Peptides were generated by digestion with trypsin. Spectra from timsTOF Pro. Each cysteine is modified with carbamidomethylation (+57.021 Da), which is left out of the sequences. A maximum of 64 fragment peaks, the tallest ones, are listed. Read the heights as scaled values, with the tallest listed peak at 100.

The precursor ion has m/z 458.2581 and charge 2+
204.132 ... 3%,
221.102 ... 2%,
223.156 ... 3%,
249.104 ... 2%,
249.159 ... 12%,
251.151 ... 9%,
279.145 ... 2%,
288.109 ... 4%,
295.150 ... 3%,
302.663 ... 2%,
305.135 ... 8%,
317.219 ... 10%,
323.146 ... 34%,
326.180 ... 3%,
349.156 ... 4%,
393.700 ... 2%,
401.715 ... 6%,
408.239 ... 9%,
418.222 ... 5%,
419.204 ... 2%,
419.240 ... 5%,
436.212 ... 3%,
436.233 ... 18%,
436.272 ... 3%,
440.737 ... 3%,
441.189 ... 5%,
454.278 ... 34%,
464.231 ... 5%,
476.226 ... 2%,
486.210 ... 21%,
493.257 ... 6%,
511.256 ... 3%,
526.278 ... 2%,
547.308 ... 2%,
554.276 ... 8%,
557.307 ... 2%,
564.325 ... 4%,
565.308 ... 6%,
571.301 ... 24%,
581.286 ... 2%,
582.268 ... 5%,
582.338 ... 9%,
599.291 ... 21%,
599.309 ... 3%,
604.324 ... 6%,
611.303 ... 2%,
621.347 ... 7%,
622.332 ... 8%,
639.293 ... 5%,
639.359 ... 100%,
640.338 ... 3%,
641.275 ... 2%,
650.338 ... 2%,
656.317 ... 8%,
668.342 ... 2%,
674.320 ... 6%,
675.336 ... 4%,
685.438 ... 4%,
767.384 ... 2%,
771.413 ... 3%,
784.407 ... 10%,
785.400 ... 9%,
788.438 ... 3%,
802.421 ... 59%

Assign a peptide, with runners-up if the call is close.
LYGQHLGK
ID confidence: 99%

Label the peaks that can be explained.
204.132 [y2]; 317.219 [y3]; 454.278 [y4]; 582.338 [y5]; 639.359 [y6]; 802.421 [y7]; 401.715 [y7++]; 599.291 [b5]; 565.308 [y5-NH3]; 622.332 [y6-NH3]; 785.400 [y7-NH3]; 581.286 [b5-H2O]; 582.268 [b5-NH3]; 249.159 [a2]; 571.301 [a5]; 223.156 [internal HL-CO]; 251.151 [internal HL]; 323.146 [internal GQH]; 436.233 [internal GQHL]; 486.210 [internal YGQH]

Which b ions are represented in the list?
b5.